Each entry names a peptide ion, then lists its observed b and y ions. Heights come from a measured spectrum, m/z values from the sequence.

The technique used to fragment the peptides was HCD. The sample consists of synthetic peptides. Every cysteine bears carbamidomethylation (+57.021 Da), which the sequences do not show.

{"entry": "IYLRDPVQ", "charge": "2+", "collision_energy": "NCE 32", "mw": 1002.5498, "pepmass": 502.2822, "mass": [147.076, 277.155, 331.187, 343.198, 379.713, 458.225, 546.340, 614.326, 661.367, 727.410, 758.420, 857.488, 890.473], "intensity": [72, 14, 8, 5, 4, 2, 8, 14, 26, 100, 21, 64, 61], "assignment": ["y1", "b2", "b5^2+", "y3", "b6^2+", "y4", "b4", "y5", "b5", "y6", "b6", "b7", "y7"]}

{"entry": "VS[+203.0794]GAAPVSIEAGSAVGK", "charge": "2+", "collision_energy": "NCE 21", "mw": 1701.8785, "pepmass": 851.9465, "mass": [390.187, 518.293, 557.809, 593.327, 657.357, 718.373, 831.457, 918.489, 1114.610, 1185.647, 1256.684, 1313.706], "intensity": [2, 2, 12, 7, 4, 10, 2, 15, 100, 13, 2, 4], "assignment": ["b2", "y6", "y12^2+", "y13^2+", "y15^2+", "y8", "y9", "y10", "y12", "y13", "y14", "y15"]}

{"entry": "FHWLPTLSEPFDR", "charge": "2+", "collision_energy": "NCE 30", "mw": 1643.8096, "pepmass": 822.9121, "mass": [175.119, 285.135, 471.214, 531.267, 534.267, 584.298, 663.310, 749.378, 750.342, 863.426, 964.473, 1061.526, 1174.610, 1360.690], "intensity": [7, 73, 71, 3, 9, 17, 1, 6, 5, 2, 3, 100, 28, 37], "assignment": ["y1", "b2", "b3", "y9^2+", "y4", "b4", "y5", "y12^2+", "y6", "y7", "y8", "y9", "y10", "y11"]}

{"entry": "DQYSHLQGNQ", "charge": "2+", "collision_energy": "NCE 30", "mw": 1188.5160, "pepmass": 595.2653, "mass": [147.076, 244.093, 261.119, 318.141, 407.156, 446.199, 522.231, 559.283, 631.247, 696.342, 744.331, 783.374, 872.390, 929.411, 946.438, 1043.454], "intensity": [73, 100, 21, 21, 8, 6, 4, 5, 13, 11, 30, 20, 49, 52, 36, 42], "assignment": ["y1", "b2", "y2", "y3", "b3", "y4", "b9^2+", "y5", "b5", "y6", "b6", "y7", "b7", "b8", "y8", "b9"]}

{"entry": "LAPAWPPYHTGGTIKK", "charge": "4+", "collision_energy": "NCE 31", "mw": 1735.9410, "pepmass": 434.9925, "mass": [147.113, 185.128, 275.208, 281.168, 282.181, 352.719, 353.218, 400.224, 421.248, 462.251, 502.780, 518.281, 539.298, 546.361, 551.306, 599.833, 603.382, 692.872, 704.430, 841.489, 1004.552, 1101.605], "intensity": [36, 28, 14, 4, 5, 7, 6, 14, 17, 3, 7, 4, 4, 3, 41, 100, 9, 3, 16, 9, 4, 8], "assignment": ["y1", "b2", "y2", "y8^3+", "b3", "y7^2+", "b4", "y11^3+", "y8^2+", "y12^3+", "y9^2+", "y14^3+", "b5", "y5", "y10^2+", "y11^2+", "y6", "y12^2+", "y7", "y8", "y9", "y10"]}

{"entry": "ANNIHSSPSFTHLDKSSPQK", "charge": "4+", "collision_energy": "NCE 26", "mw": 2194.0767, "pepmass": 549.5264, "mass": [147.113, 186.087, 275.640, 300.130, 319.156, 337.695, 362.672, 372.224, 413.214, 429.895, 451.751, 459.256, 491.256, 520.280, 546.288, 549.278, 570.804, 594.964, 632.659, 637.305, 644.338, 647.302, 670.673, 683.664, 687.854, 708.687, 724.337, 736.381, 761.358, 779.897, 789.410, 823.413, 891.942, 902.494, 908.422], "intensity": [5, 26, 3, 5, 1, 3, 5, 5, 3, 3, 4, 3, 51, 14, 7, 62, 14, 30, 18, 1, 25, 3, 100, 3, 25, 96, 10, 58, 3, 8, 7, 18, 11, 4, 1], "assignment": ["y1", "b2", "b5^2+", "b3", "b6^2+", "y6^2+", "b7^2+", "y3", "b4", "y11^3+", "y8^2+", "y4", "y13^3+", "y9^2+", "y5", "y15^3+", "y10^2+", "y16^3+", "y17^3+", "b6", "y11^2+", "b12^2+", "y18^3+", "b19^3+", "y12^2+", "y19^3+", "b7", "y13^2+", "b14^2+", "y14^2+", "y7", "y15^2+", "y16^2+", "y8", "b9"]}

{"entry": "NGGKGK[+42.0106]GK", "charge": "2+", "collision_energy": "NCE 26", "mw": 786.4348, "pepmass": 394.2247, "mass": [147.113, 172.072, 204.134, 229.093, 280.182, 308.692, 337.203, 374.240, 431.261, 559.356, 584.315, 616.378, 641.337, 673.399], "intensity": [7, 15, 14, 5, 4, 14, 100, 5, 90, 13, 5, 23, 3, 28], "assignment": ["y1", "b2", "y2", "b3", "y5^2+", "y6^2+", "y7^2+", "y3", "y4", "y5", "b6", "y6", "b7", "y7"]}

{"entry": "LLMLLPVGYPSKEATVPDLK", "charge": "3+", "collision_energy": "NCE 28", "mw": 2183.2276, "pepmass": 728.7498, "mass": [147.113, 227.175, 260.197, 358.216, 471.300, 472.277, 571.345, 584.384, 592.830, 674.361, 702.872, 752.406, 800.933, 857.475, 914.017, 979.537, 1036.079, 1184.652, 1404.737, 1600.858], "intensity": [4, 29, 9, 27, 17, 20, 1, 4, 4, 2, 7, 2, 100, 32, 15, 33, 3, 10, 2, 1], "assignment": ["y1", "b2", "y2", "b3", "b4", "y4", "y5", "b5", "y11^2+", "y12^2+", "y13^2+", "y14^2+", "y15^2+", "y16^2+", "y17^2+", "y18^2+", "y19^2+", "y11", "y13", "y15"]}

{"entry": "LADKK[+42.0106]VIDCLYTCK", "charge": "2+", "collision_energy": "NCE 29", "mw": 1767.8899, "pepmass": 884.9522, "mass": [147.113, 185.128, 300.155, 307.143, 408.191, 428.250, 571.254, 598.356, 684.339, 697.424, 735.378, 792.892, 810.508, 828.410, 844.369, 925.535, 959.396, 1072.480, 1085.566, 1171.549, 1198.650, 1341.654, 1361.713], "intensity": [13, 4, 19, 45, 49, 19, 38, 66, 6, 54, 29, 30, 22, 19, 40, 16, 51, 85, 14, 100, 16, 58, 6], "assignment": ["y1", "b2", "b3", "y2", "y3", "b4", "y4", "b5", "y5", "b6", "y11^2+", "y12^2+", "b7", "y13^2+", "y6", "b8", "y7", "y8", "b9", "y9", "b10", "y10", "b11"]}

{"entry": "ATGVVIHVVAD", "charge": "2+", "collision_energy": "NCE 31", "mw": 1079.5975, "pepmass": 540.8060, "mass": [134.045, 173.092, 205.082, 230.114, 304.150, 329.182, 339.700, 389.235, 428.250, 438.769, 540.278, 541.334, 653.362, 678.393, 752.430, 777.462, 851.499, 876.530, 908.520, 947.567], "intensity": [18, 38, 35, 7, 2, 12, 2, 4, 3, 2, 100, 37, 12, 9, 19, 21, 7, 19, 27, 3], "assignment": ["y1", "b2", "y2", "b3", "y3", "b4", "b7^2+", "b8^2+", "b5", "b9^2+", "y5", "b6", "y6", "b7", "y7", "b8", "y8", "b9", "y9", "b10"]}

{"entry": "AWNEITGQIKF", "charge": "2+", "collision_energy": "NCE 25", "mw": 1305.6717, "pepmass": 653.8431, "mass": [166.086, 258.124, 294.181, 372.167, 407.265, 501.209, 525.285, 535.324, 592.345, 614.293, 618.325, 693.393, 715.341, 772.362, 806.477, 900.421, 935.520, 1013.505, 1049.563], "intensity": [8, 57, 34, 15, 8, 26, 5, 3, 25, 10, 7, 56, 7, 1, 41, 9, 28, 15, 100], "assignment": ["y1", "b2", "y2", "b3", "y3", "b4", "y9^2+", "y4", "y5", "b5", "y10^2+", "y6", "b6", "b7", "y7", "b8", "y8", "b9", "y9"]}